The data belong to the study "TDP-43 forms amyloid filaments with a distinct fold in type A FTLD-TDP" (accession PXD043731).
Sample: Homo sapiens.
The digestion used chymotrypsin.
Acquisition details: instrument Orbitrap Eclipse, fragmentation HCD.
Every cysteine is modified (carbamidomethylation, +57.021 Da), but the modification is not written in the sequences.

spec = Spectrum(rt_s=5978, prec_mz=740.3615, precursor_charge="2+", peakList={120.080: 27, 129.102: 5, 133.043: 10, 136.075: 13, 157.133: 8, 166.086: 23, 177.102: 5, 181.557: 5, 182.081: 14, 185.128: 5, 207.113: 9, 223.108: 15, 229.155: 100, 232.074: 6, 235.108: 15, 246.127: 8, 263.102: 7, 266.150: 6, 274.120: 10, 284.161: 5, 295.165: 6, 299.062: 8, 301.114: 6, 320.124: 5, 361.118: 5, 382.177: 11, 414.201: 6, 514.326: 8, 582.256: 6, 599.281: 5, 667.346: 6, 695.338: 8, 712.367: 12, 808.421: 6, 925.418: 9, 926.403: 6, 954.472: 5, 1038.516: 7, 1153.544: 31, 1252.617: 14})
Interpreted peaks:
y1 182.081
imm(Y) 136.075
b7 712.367
imm(C(cam)) 133.043
a2 157.133
b7-NH3 695.338
y2 295.165
b6-NH3 582.256
int. NDA 301.114
b8-NH3 808.421
b4 414.201
b9 954.472
b2 185.128
int. EAC 361.118
b6 599.281
Leading candidate: AINDANLLEACIY
Confidence in the match: 99%
PTMs: only the fixed ones | Error: +0.6 ppm | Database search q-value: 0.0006 | Measured neutral mass: 1478.708 Da | Termini: one end was not made by the enzyme | Order taken from the database: A1-I2, N3-D4, A5-N6, L8-E9, A10-C11